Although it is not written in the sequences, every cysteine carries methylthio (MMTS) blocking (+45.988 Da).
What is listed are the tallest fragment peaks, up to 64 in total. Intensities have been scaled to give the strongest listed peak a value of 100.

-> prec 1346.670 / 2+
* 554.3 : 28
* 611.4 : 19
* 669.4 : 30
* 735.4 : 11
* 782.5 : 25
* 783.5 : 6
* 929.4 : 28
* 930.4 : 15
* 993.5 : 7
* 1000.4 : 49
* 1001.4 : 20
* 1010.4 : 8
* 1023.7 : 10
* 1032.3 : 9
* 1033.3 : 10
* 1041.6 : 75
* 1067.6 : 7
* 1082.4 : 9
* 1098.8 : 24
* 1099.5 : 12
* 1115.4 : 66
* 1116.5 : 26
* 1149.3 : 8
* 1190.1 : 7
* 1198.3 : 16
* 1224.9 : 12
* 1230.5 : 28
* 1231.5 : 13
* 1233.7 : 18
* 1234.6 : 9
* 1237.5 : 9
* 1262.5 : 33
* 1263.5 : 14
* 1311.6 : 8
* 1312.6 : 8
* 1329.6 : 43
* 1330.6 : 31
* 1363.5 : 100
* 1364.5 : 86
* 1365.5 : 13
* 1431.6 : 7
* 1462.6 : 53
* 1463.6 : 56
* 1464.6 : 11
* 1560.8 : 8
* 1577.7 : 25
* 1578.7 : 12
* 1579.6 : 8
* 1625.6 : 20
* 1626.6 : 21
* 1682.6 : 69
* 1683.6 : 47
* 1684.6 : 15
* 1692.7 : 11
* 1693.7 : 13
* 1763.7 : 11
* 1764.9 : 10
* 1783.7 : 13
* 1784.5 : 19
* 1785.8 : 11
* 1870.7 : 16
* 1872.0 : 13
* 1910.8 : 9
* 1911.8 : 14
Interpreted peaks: 554.3 is y4, 929.4 is y7 +FLD, 1000.4 is y8 +A, 1115.4 is y9 +D, 1262.5 is y10 +F, 1363.5 is y11 +T, 1462.6 is y12 +V, 1625.6 is y13 +Y, 1682.6 is y14 +G, 1783.7 is y15 +T, 1870.7 is y16 +S, 1041.6 is y18^2+ +PN, 1098.8 is y19^2+ +D, 1233.7 is y22^2+ +AVV, 1010.4 is b10, 1067.6 is b11 +G, 1230.5 is b12 +Y, 1329.6 is b13 +V, 1577.7 is b15 +TF, 1692.7 is b16 +D, 1763.7 is b17 +A, 1910.8 is b18 +F, 993.5 is b10-NH3, 1311.6 is b13-H2O, 1312.6 is b13-NH3, 930.4 is y7 M+1, 1001.4 is y8 M+1, 1116.5 is y9 M+1, 1231.5 is b12 M+1, 1263.5 is y10 M+1, 1330.6 is b13 M+1, 1364.5 is y11 M+1, 1463.6 is y12 M+1, 1578.7 is b15 M+1, 1626.6 is y13 M+1, 1683.6 is y14 M+1, 1693.7 is b16 M+1
Assignment: ILAVVDPNSTGYVTFDAFLDFMTR (0.99)
PTMs: none | Calculated monoisotopic mass: 2691.3254 Da | Share of listed intensity explained: 77% | Bond coverage: 15 of 23 | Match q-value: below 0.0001 | Source protein: Alpha-actinin, sarcomeric (BEMITA_LOCUS5431, A0A9P0A885) | Protein's organism: Bemisia tabaci | Observed mass: 2691.325 Da

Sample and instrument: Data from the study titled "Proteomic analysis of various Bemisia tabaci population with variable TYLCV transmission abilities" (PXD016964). Origin (species): Bemisia tabaci. Conditions of this sample: material: whole adult insects; medium: cotton seedlings. The enzyme used for digestion was trypsin. Instrument for these spectra: LTQ Orbitrap Velos. MS2 resolution: low (0.5 m/z tolerance).